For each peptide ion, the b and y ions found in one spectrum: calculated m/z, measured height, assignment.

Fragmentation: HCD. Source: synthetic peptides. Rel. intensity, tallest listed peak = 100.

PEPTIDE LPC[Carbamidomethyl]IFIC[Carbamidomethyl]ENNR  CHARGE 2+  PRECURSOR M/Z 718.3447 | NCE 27
175.119 (rel. int. 2) y1
211.144 (rel. int. 9) b2
289.162 (rel. int. 2) y2
371.175 (rel. int. 39) b3
403.205 (rel. int. 5) y3
476.719 (rel. int. 1) y7(2+)
484.259 (rel. int. 13) b4
532.247 (rel. int. 7) y4
533.261 (rel. int. 1) y8(2+)
613.276 (rel. int. 7) y9(2+)
631.327 (rel. int. 13) b5
661.803 (rel. int. 100) y10(2+)
692.278 (rel. int. 36) y5
744.411 (rel. int. 5) b6
805.362 (rel. int. 33) y6
904.442 (rel. int. 1) b7
952.431 (rel. int. 69) y7
1033.484 (rel. int. 1) b8
1065.515 (rel. int. 27) y8
1147.527 (rel. int. 1) b9
1225.545 (rel. int. 29) y9
1261.570 (rel. int. 1) b10
1322.598 (rel. int. 3) y10

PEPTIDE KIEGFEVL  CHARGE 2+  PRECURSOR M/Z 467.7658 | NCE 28
132.102 (rel. int. 74) y1
231.170 (rel. int. 22) y2
242.186 (rel. int. 2) b2
288.163 (rel. int. 1) b5(2+)
352.684 (rel. int. 6) b6(2+)
360.213 (rel. int. 1) y3
371.229 (rel. int. 6) b3
402.219 (rel. int. 1) b7(2+)
428.250 (rel. int. 3) b4
575.319 (rel. int. 18) b5
704.361 (rel. int. 100) b6
803.430 (rel. int. 82) b7

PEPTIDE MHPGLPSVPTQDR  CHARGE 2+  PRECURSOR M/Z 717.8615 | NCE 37
175.119 (rel. int. 21) y1
269.107 (rel. int. 96) b2
450.233 (rel. int. 5) y8(2+)
616.305 (rel. int. 25) y5
715.373 (rel. int. 4) y6
802.405 (rel. int. 5) y7
899.458 (rel. int. 67) y8
1012.542 (rel. int. 4) y9
1069.564 (rel. int. 12) y10
1166.616 (rel. int. 100) y11

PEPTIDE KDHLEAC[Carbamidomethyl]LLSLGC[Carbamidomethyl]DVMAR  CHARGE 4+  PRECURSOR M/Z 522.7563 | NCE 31
175.119 (rel. int. 40) y1
246.156 (rel. int. 26) y2
376.165 (rel. int. 7) y6(2+)
377.197 (rel. int. 100) y3
427.695 (rel. int. 33) b7(2+)
476.265 (rel. int. 67) y4
484.237 (rel. int. 33) b8(2+)
540.779 (rel. int. 25) b9(2+)
584.295 (rel. int. 31) b10(2+)
591.292 (rel. int. 99) y5
623.315 (rel. int. 16) b5
669.348 (rel. int. 14) b12(2+)
694.352 (rel. int. 7) b6
733.352 (rel. int. 6) y13(2+)
751.323 (rel. int. 30) y6
808.344 (rel. int. 62) y7
854.383 (rel. int. 18) b7
967.467 (rel. int. 26) b8
1080.551 (rel. int. 8) b9
1167.583 (rel. int. 7) b10

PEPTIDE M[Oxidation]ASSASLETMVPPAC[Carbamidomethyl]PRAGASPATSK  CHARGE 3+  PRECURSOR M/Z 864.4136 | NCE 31
147.113 (rel. int. 2) y1
219.080 (rel. int. 16) b2
234.145 (rel. int. 3) y2
306.112 (rel. int. 2) b3
335.193 (rel. int. 3) y3
393.144 (rel. int. 2) b4
464.181 (rel. int. 3) b5
503.282 (rel. int. 3) y5
601.801 (rel. int. 3) y12(2+)
685.846 (rel. int. 11) y14(2+)
734.372 (rel. int. 100) y15(2+)
783.906 (rel. int. 15) y16(2+)
849.427 (rel. int. 7) y17(2+)
899.951 (rel. int. 8) y18(2+)
964.472 (rel. int. 7) y19(2+)
1064.530 (rel. int. 7) y21(2+)
1370.685 (rel. int. 7) y14
1467.737 (rel. int. 29) y15

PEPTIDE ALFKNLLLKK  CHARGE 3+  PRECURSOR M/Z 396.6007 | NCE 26
147.113 (rel. int. 12) y1
185.128 (rel. int. 17) b2
194.650 (rel. int. 2) y3(2+)
251.192 (rel. int. 3) y4(2+)
275.208 (rel. int. 11) y2
307.734 (rel. int. 1) y5(2+)
332.197 (rel. int. 1) b3
364.755 (rel. int. 1) y6(2+)
388.292 (rel. int. 30) y3
400.755 (rel. int. 1) b7(2+)
428.803 (rel. int. 16) y7(2+)
460.292 (rel. int. 3) b4
501.376 (rel. int. 12) y4
502.337 (rel. int. 100) y8(2+)
558.879 (rel. int. 24) y9(2+)
574.335 (rel. int. 9) b5
614.460 (rel. int. 4) y5
687.419 (rel. int. 19) b6
728.503 (rel. int. 27) y6
800.503 (rel. int. 2) b7
856.598 (rel. int. 5) y7

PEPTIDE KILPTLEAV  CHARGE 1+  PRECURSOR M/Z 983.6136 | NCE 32
118.086 (rel. int. 2) y1
189.123 (rel. int. 4) y2
242.186 (rel. int. 2) b2
318.166 (rel. int. 4) y3
355.270 (rel. int. 21) b3
431.250 (rel. int. 7) y4
452.323 (rel. int. 2) b4
532.298 (rel. int. 2) y5
553.371 (rel. int. 11) b5
629.350 (rel. int. 100) y6
666.455 (rel. int. 22) b6
742.435 (rel. int. 27) y7
795.497 (rel. int. 24) b7
866.535 (rel. int. 20) b8

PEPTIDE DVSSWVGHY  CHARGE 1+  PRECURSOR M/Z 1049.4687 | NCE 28
215.103 (rel. int. 4) b2
302.135 (rel. int. 4) b3
319.140 (rel. int. 66) y2
376.162 (rel. int. 100) y3
389.167 (rel. int. 4) b4
475.230 (rel. int. 49) y4
575.246 (rel. int. 14) b5
661.309 (rel. int. 21) y5
674.314 (rel. int. 9) b6
731.336 (rel. int. 6) b7
748.341 (rel. int. 15) y6
835.373 (rel. int. 16) y7
868.395 (rel. int. 51) b8
934.442 (rel. int. 11) y8

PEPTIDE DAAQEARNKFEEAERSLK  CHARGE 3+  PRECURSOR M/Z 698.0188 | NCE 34
147.113 (rel. int. 26) y1
187.071 (rel. int. 100) b2
258.108 (rel. int. 29) b3
260.197 (rel. int. 4) y2
347.229 (rel. int. 5) y3
386.167 (rel. int. 7) b4
481.251 (rel. int. 3) y8(2+)
503.330 (rel. int. 14) y4
515.210 (rel. int. 3) b5
554.785 (rel. int. 8) y9(2+)
566.281 (rel. int. 23) b10(2+)
630.802 (rel. int. 5) b11(2+)
632.373 (rel. int. 9) y5
703.410 (rel. int. 34) y6
742.348 (rel. int. 4) b7
753.905 (rel. int. 5) y12(2+)
789.423 (rel. int. 51) y13(2+)
832.452 (rel. int. 40) y7
853.945 (rel. int. 79) y14(2+)
856.391 (rel. int. 6) b8
873.414 (rel. int. 11) b15(2+)
916.930 (rel. int. 5) b16(2+)
917.974 (rel. int. 54) y15(2+)
953.492 (rel. int. 56) y16(2+)
961.495 (rel. int. 53) y8
973.472 (rel. int. 5) b17(2+)
984.486 (rel. int. 13) b9
1108.563 (rel. int. 23) y9

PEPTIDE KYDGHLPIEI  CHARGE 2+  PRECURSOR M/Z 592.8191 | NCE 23
132.102 (rel. int. 8) y1
261.145 (rel. int. 10) y2
292.166 (rel. int. 2) b2
357.682 (rel. int. 2) b6(2+)
374.229 (rel. int. 2) y3
406.208 (rel. int. 7) b7(2+)
407.193 (rel. int. 2) b3
462.751 (rel. int. 23) b8(2+)
471.281 (rel. int. 41) y4
527.272 (rel. int. 100) b9(2+)
601.273 (rel. int. 7) b5
714.357 (rel. int. 50) b6
778.446 (rel. int. 2) y7
811.410 (rel. int. 3) b7
893.473 (rel. int. 4) y8
924.494 (rel. int. 22) b8
1053.536 (rel. int. 7) b9
1056.536 (rel. int. 7) y9

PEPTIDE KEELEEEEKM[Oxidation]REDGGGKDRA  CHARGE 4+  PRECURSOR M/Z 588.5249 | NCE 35
246.156 (rel. int. 15) y2
258.145 (rel. int. 5) b2
330.675 (rel. int. 31) y7(2+)
361.183 (rel. int. 6) y3
387.187 (rel. int. 6) b3
445.886 (rel. int. 5) y12(3+)
483.229 (rel. int. 7) b11(3+)
488.900 (rel. int. 10) y13(3+)
500.271 (rel. int. 10) b4
530.760 (rel. int. 9) y10(2+)
531.914 (rel. int. 8) y14(3+)
564.586 (rel. int. 8) b13(3+)
572.772 (rel. int. 100) b9(2+)
574.929 (rel. int. 13) y15(3+)
604.278 (rel. int. 17) y11(2+)
617.943 (rel. int. 7) y16(3+)
655.637 (rel. int. 24) y17(3+)
660.342 (rel. int. 32) y7
668.325 (rel. int. 17) y12(2+)
698.652 (rel. int. 29) y18(3+)
702.648 (rel. int. 4) b18(3+)
732.847 (rel. int. 16) y13(2+)
741.666 (rel. int. 51) y19(3+)
758.357 (rel. int. 11) b6
775.369 (rel. int. 6) y8
797.368 (rel. int. 10) y14(2+)
846.375 (rel. int. 10) b13(2+)
861.889 (rel. int. 14) y15(2+)
926.411 (rel. int. 16) y16(2+)

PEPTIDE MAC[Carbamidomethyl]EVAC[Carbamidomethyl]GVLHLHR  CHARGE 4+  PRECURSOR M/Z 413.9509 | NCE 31
175.119 (rel. int. 47) y1
203.085 (rel. int. 13) b2
281.664 (rel. int. 45) y4(2+)
312.178 (rel. int. 47) y2
331.180 (rel. int. 12) y8(3+)
338.206 (rel. int. 37) y5(2+)
354.859 (rel. int. 4) y9(3+)
363.116 (rel. int. 48) b3
387.740 (rel. int. 10) y6(2+)
416.251 (rel. int. 82) y7(2+)
425.262 (rel. int. 62) y3
492.158 (rel. int. 59) b4
496.266 (rel. int. 100) y8(2+)
531.785 (rel. int. 53) y9(2+)
562.321 (rel. int. 83) y4
591.227 (rel. int. 28) b5
645.840 (rel. int. 2) y11(2+)
662.264 (rel. int. 1) b6
675.405 (rel. int. 68) y5
774.473 (rel. int. 10) y6
831.495 (rel. int. 37) y7
991.525 (rel. int. 5) y8

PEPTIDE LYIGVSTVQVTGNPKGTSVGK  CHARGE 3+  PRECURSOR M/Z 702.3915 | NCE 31
147.113 (rel. int. 37) y1
204.134 (rel. int. 20) y2
277.155 (rel. int. 100) b2
303.203 (rel. int. 5) y3
390.235 (rel. int. 11) y4
390.239 (rel. int. 11) b3
447.260 (rel. int. 10) b4
548.304 (rel. int. 18) y6
636.849 (rel. int. 20) y13(2+)
686.383 (rel. int. 23) y14(2+)
736.907 (rel. int. 22) y15(2+)
773.452 (rel. int. 22) y8
780.423 (rel. int. 57) y16(2+)
829.957 (rel. int. 11) y17(2+)
858.468 (rel. int. 53) y18(2+)
858.470 (rel. int. 53) b17(2+)
915.010 (rel. int. 37) y19(2+)
944.516 (rel. int. 26) y10
1045.564 (rel. int. 44) y11
1144.632 (rel. int. 26) y12
1272.691 (rel. int. 18) y13